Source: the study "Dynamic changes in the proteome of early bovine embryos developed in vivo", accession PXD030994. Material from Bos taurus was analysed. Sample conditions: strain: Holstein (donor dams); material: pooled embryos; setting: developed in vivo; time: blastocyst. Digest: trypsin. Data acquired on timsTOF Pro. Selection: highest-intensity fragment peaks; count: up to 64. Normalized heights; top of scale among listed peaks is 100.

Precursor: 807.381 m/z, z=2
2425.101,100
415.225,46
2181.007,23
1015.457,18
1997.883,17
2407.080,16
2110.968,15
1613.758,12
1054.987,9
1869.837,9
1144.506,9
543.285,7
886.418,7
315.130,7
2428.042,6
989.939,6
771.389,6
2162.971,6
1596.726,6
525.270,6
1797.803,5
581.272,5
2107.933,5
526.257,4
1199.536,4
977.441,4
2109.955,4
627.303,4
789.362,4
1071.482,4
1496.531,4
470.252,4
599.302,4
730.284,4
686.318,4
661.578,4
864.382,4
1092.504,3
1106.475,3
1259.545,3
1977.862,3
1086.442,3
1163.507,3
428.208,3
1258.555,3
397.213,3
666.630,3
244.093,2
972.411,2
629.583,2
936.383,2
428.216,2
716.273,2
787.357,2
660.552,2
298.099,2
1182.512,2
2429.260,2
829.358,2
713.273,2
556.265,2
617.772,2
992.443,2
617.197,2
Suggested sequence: EILNEEDEVQPNGK
Chance of being right: 99%
Formula: C67H108N18O28; Theoretical neutral mass: 1612.7580 Da; Matched intensity: 29%; Backbone bonds with an ion: 9 of 13; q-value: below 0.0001; Order not shown by the fragments: E1-I2, P11-K14
Peaks accounted for:
415.23  y4
470.25  b4
526.26  y5-NH3
543.29  y5
599.30  b5
686.32  y12++
771.39  y7
886.42  y8
972.41  b8
1015.46  y9
1071.48  b9
1144.51  y10
1182.51  b10-NH3
1199.54  b10
1258.56  y11
1613.76  precursor